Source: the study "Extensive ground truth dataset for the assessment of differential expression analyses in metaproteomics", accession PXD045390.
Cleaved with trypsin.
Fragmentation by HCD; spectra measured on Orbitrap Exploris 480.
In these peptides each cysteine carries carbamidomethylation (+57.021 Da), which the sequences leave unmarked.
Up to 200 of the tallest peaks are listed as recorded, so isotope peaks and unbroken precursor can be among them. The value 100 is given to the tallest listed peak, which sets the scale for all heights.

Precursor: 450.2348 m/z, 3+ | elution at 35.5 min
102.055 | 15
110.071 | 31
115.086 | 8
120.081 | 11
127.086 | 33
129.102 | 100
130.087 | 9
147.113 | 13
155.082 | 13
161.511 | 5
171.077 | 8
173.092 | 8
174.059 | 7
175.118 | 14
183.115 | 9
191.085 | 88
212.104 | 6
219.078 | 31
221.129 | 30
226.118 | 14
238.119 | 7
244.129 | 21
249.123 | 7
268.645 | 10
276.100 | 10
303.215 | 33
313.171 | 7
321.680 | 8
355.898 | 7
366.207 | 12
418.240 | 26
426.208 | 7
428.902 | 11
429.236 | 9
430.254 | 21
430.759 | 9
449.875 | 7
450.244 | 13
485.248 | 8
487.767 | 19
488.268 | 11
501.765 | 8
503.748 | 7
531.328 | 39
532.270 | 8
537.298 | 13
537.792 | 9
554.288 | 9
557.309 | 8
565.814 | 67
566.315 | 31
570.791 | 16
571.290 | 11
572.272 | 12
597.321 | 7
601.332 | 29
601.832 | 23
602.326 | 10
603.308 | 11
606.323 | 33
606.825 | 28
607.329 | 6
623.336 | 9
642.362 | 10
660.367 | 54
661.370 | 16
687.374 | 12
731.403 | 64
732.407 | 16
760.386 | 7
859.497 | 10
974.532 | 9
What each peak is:
102.055  Imm-E
129.102  y1-H2O
130.087  y1-NH3
147.113  y1
155.082  b2-CH4SO
191.085  a2
212.104  b3-CH4SO
219.078  b2
244.129  int(DK)
276.100  b3
303.215  y2
321.680  y5-H2O^2
366.207  y6^2
418.240  y3
428.902  parent-CH4SO^3
429.236  parent-CH4SO^3 isotope
430.254  y7^2
430.759  y7^2 isotope
487.767  y8^2
488.268  y8^2 isotope
531.328  y4
537.298  y9^2
557.309  y10-NH3^2
565.814  y10^2
566.315  y10^2 isotope
601.332  y11^2
601.832  y11^2 isotope
642.362  y5-H2O
660.367  y5
661.370  y5 isotope
731.403  y6
732.407  y6 isotope
859.497  y7
974.532  y8
Best hit: M(+15.99)AGVDKAEIDRK, probability 99%
Elemental formula: C55H97N17O20S
Error: +0.7 ppm
Bond coverage: 11 of 11
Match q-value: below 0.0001
Measured neutral mass: 1347.683 Da
Order taken from the database: none